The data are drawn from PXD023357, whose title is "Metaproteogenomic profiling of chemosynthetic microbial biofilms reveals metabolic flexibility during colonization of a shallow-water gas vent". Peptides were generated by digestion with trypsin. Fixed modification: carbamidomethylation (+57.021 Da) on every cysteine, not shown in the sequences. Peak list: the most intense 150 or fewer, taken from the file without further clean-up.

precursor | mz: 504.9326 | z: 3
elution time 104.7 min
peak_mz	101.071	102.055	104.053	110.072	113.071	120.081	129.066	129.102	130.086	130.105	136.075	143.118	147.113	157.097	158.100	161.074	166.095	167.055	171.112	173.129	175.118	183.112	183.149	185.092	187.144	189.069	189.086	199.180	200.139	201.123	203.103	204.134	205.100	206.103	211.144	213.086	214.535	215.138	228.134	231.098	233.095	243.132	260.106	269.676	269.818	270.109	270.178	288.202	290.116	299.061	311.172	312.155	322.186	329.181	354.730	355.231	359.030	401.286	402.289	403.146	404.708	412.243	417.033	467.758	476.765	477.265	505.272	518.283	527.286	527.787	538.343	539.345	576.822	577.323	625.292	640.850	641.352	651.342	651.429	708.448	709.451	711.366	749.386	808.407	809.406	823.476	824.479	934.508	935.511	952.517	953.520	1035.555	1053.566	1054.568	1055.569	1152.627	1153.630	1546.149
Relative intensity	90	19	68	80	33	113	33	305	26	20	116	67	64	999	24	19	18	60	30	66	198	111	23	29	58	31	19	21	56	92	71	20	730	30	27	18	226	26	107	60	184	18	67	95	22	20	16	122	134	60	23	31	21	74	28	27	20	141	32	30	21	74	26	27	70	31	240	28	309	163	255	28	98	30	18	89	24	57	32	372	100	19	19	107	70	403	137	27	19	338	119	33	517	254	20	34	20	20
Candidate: TMGAVTEDGLHLIR
Estimated confidence: 99%
Other possibilities: none close
Modifications: none; Matched intensity: 68%; Cleavages seen: 12 of 13; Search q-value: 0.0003; Neutral mass: 1511.776 Da; Order not fixed by the main ion series: T1-M2
Fragment matches: 205.100 -> a2, 1053.566 -> y9, 823.476 -> y7, 708.448 -> y6, 952.517 -> y8, 527.286 -> y9++, 538.343 -> y4, 1054.568 -> y9 13C, 175.118 -> y1, 233.095 -> b2, 527.787 -> y9++ 13C, 401.286 -> y3, 824.479 -> y7 13C, 290.116 -> b3, 288.202 -> y2, 953.520 -> y8 13C, 183.112 -> int(VT-H2O), 228.134 -> int(GAV), 709.451 -> y6 13C, 576.822 -> y10++, 269.676 -> y4++, 201.123 -> int(VT), 101.071 -> int(GA-CO), 640.850 -> y12++, 110.072 -> immonium H, 412.243 -> y7++, 329.181 -> int(GAVT), 203.103 -> int(TE-CO), 476.765 -> y8++, 104.053 -> immonium M, 143.118 -> int(AV-CO), 260.106 -> int(MGA), 173.129 -> int(VT-CO), 231.098 -> int(TE), 1152.627 -> y10, 1035.555 -> y9-H2O, 129.066 -> int(GA), 651.429 -> y5, 402.289 -> y3 13C, 189.069 -> int(MG), 477.265 -> y8++ 13C, 171.112 -> int(AV), 206.103 -> a2 13C, 577.323 -> y10++ 13C, 403.146 -> int(TEDG), 518.283 -> y9-H2O++, 354.730 -> y6++, 539.345 -> y4 13C, 934.508 -> y8-H2O, 467.758 -> y8-H2O++, 641.352 -> y12++ 13C, 1055.569 -> y9 13C2, 1153.630 -> y10 13C, 102.055 -> immonium E, 161.074 -> int(MG-CO), 935.511 -> y8-H2O 13C, 213.086 -> int(TE-H2O), 270.178 -> y4++ 13C